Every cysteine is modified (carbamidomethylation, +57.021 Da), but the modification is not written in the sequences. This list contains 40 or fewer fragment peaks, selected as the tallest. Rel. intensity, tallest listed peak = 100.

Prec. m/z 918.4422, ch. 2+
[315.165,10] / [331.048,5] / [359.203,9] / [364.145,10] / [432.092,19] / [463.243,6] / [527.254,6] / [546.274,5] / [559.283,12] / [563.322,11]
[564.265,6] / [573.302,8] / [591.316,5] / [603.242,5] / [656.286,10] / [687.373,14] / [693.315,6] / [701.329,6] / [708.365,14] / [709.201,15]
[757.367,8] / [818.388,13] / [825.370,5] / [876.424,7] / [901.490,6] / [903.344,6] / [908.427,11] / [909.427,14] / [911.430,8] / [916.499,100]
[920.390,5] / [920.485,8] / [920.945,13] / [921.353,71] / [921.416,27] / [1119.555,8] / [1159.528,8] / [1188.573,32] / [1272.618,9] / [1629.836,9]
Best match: SLSFELENNDKPAESR (probable)
Mods: none
Intensity explained: 15%
Bonds covered: 6 of 15
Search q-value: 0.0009
Neutral mass: 1834.870 Da
Fragment assignments: 559.283 is y5, 564.265 is b5, 687.373 is y6, 701.329 is y12²⁺, 818.388 is y14²⁺, 909.427 is p-H2O²⁺, 1159.528 is y10, 1272.618 is y11

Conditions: The origin of the sample is Arabidopsis thaliana. Digest: trypsin. The instrument used was maXis.